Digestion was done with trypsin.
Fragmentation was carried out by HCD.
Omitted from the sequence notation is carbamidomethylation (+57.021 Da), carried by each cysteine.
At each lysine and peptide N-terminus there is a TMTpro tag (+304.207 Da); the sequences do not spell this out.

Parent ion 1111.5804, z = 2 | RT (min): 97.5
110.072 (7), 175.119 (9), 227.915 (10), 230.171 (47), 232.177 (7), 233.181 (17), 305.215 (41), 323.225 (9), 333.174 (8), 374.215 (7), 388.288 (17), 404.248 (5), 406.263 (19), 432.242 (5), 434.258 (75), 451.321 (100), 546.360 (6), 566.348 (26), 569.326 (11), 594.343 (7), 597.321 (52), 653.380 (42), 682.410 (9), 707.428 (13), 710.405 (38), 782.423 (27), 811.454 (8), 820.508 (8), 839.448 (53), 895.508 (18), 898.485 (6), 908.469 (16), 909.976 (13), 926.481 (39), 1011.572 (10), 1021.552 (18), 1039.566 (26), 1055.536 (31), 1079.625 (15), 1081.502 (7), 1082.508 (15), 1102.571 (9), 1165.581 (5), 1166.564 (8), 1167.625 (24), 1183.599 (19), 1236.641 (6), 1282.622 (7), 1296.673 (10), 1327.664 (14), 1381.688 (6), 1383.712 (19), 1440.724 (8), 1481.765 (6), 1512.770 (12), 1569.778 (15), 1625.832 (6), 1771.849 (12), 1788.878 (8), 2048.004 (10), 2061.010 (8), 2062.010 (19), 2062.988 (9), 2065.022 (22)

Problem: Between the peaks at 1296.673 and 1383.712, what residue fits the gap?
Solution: The peaks are 87.039 apart, matching serine (S) with residue mass 87.032.

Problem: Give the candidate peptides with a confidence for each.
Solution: EYLESLQCLESDK [0.99]

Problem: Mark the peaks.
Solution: 305.215 [cleaved tag]; 406.263 [a(1)]; 434.258 [b(1)]; 451.321 [y(1)]; 566.348 [y(2)]; 569.326 [a(2)]; 597.321 [b(2)]; 653.380 [y(3)]; 682.410 [a(3)]; 710.405 [b(3)]; 782.423 [y(4)]; 811.454 [a(4)]; 839.448 [b(4)]; 895.508 [y(5)]; 898.485 [a(5)]; 908.469 [b(5)-H2O]; 926.481 [b(5)]; 1011.572 [a(6)]; 1021.552 [b(6)-H2O]; 1039.566 [b(6)]; 1055.536 [y(6)]; 1102.571 [precursor-H2O^2+]; 1165.581 [y(7)-H2O]; 1166.564 [y(7)-NH3]; 1167.625 [b(7)]; 1183.599 [y(7)]; 1296.673 [y(8)]; 1327.664 [b(8)]; 1383.712 [y(9)]; 1569.778 [b(10)]; 1625.832 [y(11)]; 1771.849 [b(12)]

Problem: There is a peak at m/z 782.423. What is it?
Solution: Assignment for m/z 782.423: y(4), i.e. the last 4 residues (ESDK), charge 1+.

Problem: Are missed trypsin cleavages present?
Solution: No site was missed.